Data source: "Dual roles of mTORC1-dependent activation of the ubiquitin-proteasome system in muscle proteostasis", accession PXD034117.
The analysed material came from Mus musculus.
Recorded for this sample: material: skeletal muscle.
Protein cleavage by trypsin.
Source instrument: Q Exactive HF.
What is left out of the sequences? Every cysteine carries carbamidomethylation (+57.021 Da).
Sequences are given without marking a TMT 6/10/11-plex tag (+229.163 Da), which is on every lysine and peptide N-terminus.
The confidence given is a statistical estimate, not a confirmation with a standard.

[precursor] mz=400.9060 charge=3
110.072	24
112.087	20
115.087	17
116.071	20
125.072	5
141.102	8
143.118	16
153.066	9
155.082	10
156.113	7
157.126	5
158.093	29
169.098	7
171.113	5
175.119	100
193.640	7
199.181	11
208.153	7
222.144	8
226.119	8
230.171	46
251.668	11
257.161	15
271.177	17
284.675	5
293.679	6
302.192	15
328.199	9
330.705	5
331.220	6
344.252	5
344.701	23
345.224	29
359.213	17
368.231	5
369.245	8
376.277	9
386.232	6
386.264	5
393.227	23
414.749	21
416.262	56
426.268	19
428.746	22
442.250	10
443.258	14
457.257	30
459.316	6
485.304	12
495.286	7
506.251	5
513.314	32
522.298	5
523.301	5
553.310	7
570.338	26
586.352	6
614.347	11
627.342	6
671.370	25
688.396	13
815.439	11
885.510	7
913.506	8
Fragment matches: y1 +R at 175.119; y3 +GI at 345.224; y4 +A at 416.262; y5 +P at 513.314; y5++ at 257.161; y6 +G at 570.338; y9 +GST at 815.439; b1++ +R at 193.640; b5 at 688.396; b5++ at 344.701; b6++ +P at 393.227; b7++ +A at 428.746; b8 +G at 913.506; b8++ at 457.257; y1-NH3 at 158.093; y2-NH3 at 271.177; y3-NH3 at 328.199; y6-NH3 at 553.310; b2-NH3 at 426.268; b4-NH3 at 614.347; b5-NH3 at 671.370; a8 at 885.510; internal PA-CO at 141.102; internal GI-CO at 143.118; internal GP at 155.082; internal PA at 169.098; internal GI at 171.113; internal GPA at 226.119; imm. R-NH3 at 112.087; tag ion at 230.171
Top candidate: RGSTGPAGIR
Probability: 99%
Competing matches: none close
Mods: only the fixed ones; Theoretical neutral mass: 1199.6938 Da; Precursor mass error: +2.0 ppm; From protein: Collagen alpha-2(I) chain (Col1a2, Q01149); Organism: Mus musculus; Observed mass: 1199.696 Da; Termini: one end was not made by the enzyme; Residues the ladder does not order: G2-T4